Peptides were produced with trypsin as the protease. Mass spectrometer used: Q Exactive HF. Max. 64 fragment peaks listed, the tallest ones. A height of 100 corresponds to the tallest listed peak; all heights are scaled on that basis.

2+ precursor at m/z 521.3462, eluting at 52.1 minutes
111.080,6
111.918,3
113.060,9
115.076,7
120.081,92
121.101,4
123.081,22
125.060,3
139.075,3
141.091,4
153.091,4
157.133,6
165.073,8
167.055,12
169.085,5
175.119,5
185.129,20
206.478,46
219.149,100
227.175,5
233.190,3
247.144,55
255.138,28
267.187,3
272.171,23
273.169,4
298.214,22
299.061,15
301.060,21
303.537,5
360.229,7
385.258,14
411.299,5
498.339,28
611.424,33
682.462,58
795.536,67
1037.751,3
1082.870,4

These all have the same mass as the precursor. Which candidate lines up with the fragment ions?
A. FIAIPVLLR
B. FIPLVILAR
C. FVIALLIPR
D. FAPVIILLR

Option C: FVIALLIPR. Matched fragment ions of the b and y series: 1 for A, 1 for B, 9 for C and 1 for D.

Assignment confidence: 99%
Peaks accounted for:
a2	219.15
Imm-F	120.08
y7	795.54
y6	682.46
b2	247.14
y5	611.42
y4	498.34
y2	272.17
IAL internal	298.21
IA internal	185.13
y3	385.26
b3	360.23
IA-CO internal	157.13
y1	175.12
LL internal	227.18
IALL internal	411.30